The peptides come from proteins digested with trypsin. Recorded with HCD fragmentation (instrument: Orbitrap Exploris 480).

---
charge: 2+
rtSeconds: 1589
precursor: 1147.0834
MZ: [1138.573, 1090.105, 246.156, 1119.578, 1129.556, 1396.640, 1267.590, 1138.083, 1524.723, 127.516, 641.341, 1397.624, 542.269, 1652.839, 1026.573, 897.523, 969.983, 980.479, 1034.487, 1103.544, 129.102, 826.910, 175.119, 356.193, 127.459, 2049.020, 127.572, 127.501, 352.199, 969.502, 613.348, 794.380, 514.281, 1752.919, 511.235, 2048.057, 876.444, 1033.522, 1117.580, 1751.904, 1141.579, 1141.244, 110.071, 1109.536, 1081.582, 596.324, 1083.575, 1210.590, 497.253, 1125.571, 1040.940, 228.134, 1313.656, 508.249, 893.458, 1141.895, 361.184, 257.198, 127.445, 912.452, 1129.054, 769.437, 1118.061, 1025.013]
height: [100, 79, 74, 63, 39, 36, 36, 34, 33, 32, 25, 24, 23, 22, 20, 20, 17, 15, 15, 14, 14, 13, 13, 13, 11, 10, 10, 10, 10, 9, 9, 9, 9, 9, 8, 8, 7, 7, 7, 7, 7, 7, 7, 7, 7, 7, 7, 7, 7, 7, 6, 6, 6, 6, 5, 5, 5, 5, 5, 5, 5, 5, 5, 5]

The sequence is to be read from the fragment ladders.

A neutral mass of 2292.152 Da follows from the precursor at m/z 1147.0834 with charge 2+.

The y series is read from the C-terminus and starts from water plus a proton (19.018):
y1 175.119: +156.101 = R
y2 246.156: +71.037 = A
y3 361.184: +115.028 = D
y4 508.249: +147.065 = F
y 794.380: +286.131 = an unread stretch
y 893.458: +99.078 = V
y 980.479: +87.021 = S
y 1109.536: +129.057 = E
y 1210.590: +101.054 = T
y 1396.640: +186.050 = a gap consistent with A + D, or E + G
y 1524.723: +128.083 = K
y 1751.904: +227.181 = a gap consistent with K + V
Gap between the last y ion and the whole peptide (MH+): 541.26 = an unread stretch

Start at 1.007 (a proton) and follow the b series from the N-terminus:
b 228.134: +227.127 = a gap consistent with A + R, or L/I + N, or Q + V
b 356.193: +128.059 = Q
b 542.269: +186.076 = W
b 641.341: +99.072 = V
b 769.437: +128.096 = K
b 897.523: +128.086 = K
b 1026.573: +129.050 = E
b 1083.575: +57.002 = G

The steps fix <227.127>QWVKKEGTESV<286.131>FDAR, where a mass stands for residues that they leave open.

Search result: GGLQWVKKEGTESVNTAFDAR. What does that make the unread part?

227.127 = GGL (calculated 227.127)
286.131 = NTA (calculated 286.128)
Whole peptide: calculated 2292.150 Da, measured 2292.152.

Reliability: 0.99
Fragment annotation:
1138.573	prec-NH3²⁺
246.156	y2
1396.640	y13
1267.590	y12
1138.083	prec-H2O²⁺
1524.723	y14
641.341	b6
542.269	b5
1652.839	y15
1026.573	b9
897.523	b8
980.479	y9
826.910	y15²⁺
175.119	y1
356.193	b4
2049.020	y18-NH3
969.502	y17²⁺
613.348	a6
794.380	y7
514.281	a5
1752.919	y16+i
2048.057	y18-H2O
876.444	y16²⁺
1033.522	y18²⁺
1751.904	y16
1109.536	y10
1083.575	b10
1210.590	y11
228.134	b3
508.249	y4
893.458	y8
361.184	y3
257.198	internal KK
769.437	b7
1025.013	y18-NH3²⁺